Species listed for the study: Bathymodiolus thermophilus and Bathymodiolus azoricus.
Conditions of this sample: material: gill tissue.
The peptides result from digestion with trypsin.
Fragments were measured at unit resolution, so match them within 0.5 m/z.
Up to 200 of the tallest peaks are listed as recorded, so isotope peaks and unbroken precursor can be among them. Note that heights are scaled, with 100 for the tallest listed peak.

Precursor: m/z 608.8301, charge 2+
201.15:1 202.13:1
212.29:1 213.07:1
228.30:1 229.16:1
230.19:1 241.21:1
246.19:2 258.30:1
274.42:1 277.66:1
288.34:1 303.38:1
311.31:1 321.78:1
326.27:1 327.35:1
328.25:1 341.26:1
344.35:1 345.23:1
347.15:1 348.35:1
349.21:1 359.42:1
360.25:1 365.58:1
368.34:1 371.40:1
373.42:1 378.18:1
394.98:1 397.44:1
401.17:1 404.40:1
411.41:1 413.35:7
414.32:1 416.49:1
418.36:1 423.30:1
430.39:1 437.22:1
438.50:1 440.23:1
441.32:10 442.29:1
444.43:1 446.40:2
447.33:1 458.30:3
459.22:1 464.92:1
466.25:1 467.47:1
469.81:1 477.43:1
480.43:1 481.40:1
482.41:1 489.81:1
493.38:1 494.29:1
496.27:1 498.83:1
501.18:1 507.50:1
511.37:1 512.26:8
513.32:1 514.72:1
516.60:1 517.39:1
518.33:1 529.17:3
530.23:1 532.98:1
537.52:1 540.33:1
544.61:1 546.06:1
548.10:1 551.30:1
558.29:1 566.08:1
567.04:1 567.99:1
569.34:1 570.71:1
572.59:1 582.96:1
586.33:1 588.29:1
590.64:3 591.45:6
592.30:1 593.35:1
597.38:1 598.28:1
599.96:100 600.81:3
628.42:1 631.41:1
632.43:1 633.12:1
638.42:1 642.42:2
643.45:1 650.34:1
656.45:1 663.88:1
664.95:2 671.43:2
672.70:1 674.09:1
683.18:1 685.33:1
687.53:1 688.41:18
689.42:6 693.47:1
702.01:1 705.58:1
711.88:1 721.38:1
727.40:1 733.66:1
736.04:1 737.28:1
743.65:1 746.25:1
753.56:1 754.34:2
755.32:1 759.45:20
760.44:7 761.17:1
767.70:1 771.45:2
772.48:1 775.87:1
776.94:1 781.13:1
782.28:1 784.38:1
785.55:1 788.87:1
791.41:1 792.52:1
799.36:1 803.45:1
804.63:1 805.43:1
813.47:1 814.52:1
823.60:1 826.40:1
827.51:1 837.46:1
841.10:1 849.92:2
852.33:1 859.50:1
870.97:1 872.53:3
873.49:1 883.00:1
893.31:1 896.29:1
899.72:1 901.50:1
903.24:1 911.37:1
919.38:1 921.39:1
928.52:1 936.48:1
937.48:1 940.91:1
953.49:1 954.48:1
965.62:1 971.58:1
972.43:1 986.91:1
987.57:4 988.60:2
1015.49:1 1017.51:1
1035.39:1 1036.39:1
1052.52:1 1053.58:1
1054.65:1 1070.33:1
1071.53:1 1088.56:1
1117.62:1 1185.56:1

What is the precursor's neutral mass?
Applying (m/z − 1.00728) × 2 yields 1215.646 Da.

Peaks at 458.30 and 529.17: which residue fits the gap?
The separation is 70.87, consistent with alanine (A) at residue mass 71.04.

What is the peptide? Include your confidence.
QTDIAGNASIVK
Match confidence: 99%
Not ruled out: none

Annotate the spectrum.
b4-NH3 441.32; b4-NH3 isotope 442.29; y4 446.40; b4 458.30; b4 isotope 459.22; b5-NH3 512.26; b5-NH3 isotope 513.32; b5 529.17; b5 isotope 530.23; prec-H2O(2+) 599.96; y7 688.41; y7 isotope 689.42; b8-NH3 754.34; b8-NH3 isotope 755.32; y8 759.45; y8 isotope 760.44; y9 872.53; y9 isotope 873.49; y10 987.57; y10 isotope 988.60